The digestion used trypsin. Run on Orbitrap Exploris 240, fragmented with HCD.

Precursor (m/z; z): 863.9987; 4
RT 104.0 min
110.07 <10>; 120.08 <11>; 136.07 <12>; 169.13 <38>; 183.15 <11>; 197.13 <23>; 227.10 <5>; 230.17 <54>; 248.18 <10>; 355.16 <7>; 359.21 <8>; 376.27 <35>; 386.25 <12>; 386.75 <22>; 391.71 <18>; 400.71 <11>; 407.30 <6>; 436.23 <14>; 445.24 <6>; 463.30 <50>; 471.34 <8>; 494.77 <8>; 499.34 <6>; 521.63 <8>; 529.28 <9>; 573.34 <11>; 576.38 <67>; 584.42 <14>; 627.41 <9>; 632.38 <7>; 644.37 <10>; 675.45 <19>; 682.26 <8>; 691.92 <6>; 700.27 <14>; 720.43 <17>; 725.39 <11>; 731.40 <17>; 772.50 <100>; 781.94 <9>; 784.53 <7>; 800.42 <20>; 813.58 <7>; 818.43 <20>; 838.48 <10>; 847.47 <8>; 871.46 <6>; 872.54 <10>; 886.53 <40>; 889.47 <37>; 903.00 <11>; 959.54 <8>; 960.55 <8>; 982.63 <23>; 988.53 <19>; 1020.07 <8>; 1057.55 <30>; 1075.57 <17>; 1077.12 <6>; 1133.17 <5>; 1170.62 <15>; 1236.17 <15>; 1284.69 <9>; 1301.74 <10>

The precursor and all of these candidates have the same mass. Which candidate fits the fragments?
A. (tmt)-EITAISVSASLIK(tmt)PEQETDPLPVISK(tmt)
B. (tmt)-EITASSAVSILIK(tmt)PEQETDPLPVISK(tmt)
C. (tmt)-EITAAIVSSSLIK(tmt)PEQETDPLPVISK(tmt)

The answer is (tmt)-EITASSAVSILIK(tmt)PEQETDPLPVISK(tmt), option B. The b and y ions that match come to 15 for A, 19 for B and 15 for C.

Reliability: high
Fragment annotation:
169.13	int(PV-CO)
197.13	int(PV)
227.10	int(PE)
230.17	intact tag
355.16	int(PEQ)
359.21	b1
376.27	y1
386.75	y5²⁺
463.30	y2
471.34	int(IK(tmt))
573.34	b3
576.38	y3
584.42	int(LIK(tmt))
644.37	b4
675.45	y4
700.27	int(PEQETD)
731.40	b5
772.50	y5
800.42	b6-H2O
818.43	b6
871.46	b7-H2O
886.53	b13²⁺
889.47	b7
982.63	y7
988.53	b8
1020.07	y14²⁺
1057.55	b9-H2O
1075.57	b9
1133.17	y16²⁺
1236.17	b19²⁺
1284.69	b20²⁺
1301.74	b11